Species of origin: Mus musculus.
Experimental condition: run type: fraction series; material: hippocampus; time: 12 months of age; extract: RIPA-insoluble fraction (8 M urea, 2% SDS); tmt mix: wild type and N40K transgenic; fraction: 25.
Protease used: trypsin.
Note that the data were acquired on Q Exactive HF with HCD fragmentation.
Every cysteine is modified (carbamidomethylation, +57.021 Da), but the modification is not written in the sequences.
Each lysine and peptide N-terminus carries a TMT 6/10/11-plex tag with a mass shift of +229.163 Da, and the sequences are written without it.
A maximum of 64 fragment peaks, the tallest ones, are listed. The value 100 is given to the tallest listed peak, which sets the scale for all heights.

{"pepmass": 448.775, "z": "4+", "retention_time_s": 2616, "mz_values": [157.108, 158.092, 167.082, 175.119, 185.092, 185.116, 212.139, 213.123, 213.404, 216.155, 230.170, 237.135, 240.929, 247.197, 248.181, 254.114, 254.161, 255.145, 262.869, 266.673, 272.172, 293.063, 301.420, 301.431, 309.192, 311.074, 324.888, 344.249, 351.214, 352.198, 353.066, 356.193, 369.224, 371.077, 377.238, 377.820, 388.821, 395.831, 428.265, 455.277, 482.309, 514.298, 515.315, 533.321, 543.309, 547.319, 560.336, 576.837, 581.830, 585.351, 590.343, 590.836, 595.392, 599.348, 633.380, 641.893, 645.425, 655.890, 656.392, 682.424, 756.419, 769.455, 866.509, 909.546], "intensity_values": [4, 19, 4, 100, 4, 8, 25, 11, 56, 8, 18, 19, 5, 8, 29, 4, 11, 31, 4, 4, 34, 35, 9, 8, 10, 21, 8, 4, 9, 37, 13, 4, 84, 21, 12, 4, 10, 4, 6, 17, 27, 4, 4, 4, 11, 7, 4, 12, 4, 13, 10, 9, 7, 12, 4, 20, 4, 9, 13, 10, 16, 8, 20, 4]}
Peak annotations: 175.119 -> y1 +R; 272.172 -> y2 +P; 369.224 -> y3 +P; 185.116 -> y3++; 482.309 -> y4 +L; 595.392 -> y5 +I; 682.424 -> y6 +S; 769.455 -> y7 +S; 866.509 -> y8 +P; 560.336 -> b3 +RSS; 599.348 -> b9++; 655.890 -> b10++ +I; 157.108 -> y1-H2O; 158.092 -> y1-NH3; 254.161 -> y2-H2O; 255.145 -> y2-NH3; 351.214 -> y3-H2O; 352.198 -> y3-NH3; 543.309 -> b3-NH3; 656.392 -> b4-NH3; 909.546 -> b6-NH3; 455.277 -> b6-NH3++; 547.319 -> b8-NH3++; 590.343 -> b9-H2O++; 590.836 -> b9-NH3++; 167.082 -> internal PS-H2O; 185.092 -> internal PS; 230.170 -> tag ion
First choice: RSSLPRPSSILPPR, 0.99
Mods: only the fixed ones
Elemental formula: C76[13C]4H139N24[15N]O21
Calculated monoisotopic mass: 1791.0682 Da
Bonds covered: 9 of 13
Organism: Mus musculus
Observed mass: 1791.071 Da
Order not shown by the fragments: R1-S3, L4-R6